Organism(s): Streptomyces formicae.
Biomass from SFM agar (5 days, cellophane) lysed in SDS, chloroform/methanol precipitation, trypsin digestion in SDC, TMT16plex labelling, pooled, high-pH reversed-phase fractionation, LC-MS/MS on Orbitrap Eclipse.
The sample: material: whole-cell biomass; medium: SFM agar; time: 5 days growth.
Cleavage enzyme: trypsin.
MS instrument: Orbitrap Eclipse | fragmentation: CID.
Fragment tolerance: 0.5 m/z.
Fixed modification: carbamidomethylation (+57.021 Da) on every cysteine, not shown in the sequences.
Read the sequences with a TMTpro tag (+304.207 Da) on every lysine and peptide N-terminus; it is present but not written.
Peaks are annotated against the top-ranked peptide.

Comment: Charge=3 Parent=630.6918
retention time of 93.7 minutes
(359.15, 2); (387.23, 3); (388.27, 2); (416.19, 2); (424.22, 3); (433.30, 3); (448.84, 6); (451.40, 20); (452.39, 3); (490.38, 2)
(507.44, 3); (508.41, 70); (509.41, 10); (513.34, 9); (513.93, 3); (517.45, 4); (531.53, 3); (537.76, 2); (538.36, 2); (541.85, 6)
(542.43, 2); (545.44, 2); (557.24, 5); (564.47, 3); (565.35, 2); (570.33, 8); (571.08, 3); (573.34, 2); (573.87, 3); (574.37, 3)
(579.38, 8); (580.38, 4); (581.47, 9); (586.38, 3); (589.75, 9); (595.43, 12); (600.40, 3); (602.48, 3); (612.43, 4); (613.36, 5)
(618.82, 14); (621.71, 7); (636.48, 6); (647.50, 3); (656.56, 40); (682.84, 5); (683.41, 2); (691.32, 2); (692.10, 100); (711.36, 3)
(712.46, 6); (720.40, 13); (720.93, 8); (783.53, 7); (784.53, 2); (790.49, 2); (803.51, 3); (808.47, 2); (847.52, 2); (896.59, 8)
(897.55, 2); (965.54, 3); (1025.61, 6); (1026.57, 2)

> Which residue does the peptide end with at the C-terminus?
K = lysine.

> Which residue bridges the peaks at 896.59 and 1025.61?
Observed difference: 129.02. Matching residue: glutamate (E). Residue mass: 129.04.

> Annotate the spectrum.
451.40 -> y1 +K | 508.41 -> y2 +G | 579.38 -> y3 +A | 636.48 -> y4 +G | 808.47 -> y6 +GD | 589.75 -> y10++ | 712.46 -> b3 +FFI | 783.53 -> b4 +A | 896.59 -> b5 +L | 1025.61 -> b6 +E | 513.34 -> b6++ | 541.85 -> b7++ +G | 570.33 -> b8++ +G | 656.56 -> b10++ +DG | 692.10 -> b11++ +A | 618.82 -> b9-H2O++ | 581.47 -> b2-H2O or y10-NH3++ | 509.41 -> y2 isotope | 580.38 -> y3 isotope | 784.53 -> b4 isotope | 897.55 -> b5 isotope | 1026.57 -> b6 isotope

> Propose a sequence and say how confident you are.
FFIALEGGDGAGK
Chance of being right: 0.99
Next best: nothing close

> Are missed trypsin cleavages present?
Missed sites: 0.

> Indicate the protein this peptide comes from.
Thymidylate kinase (tmk, A0A291QD58), residues 510 to 522.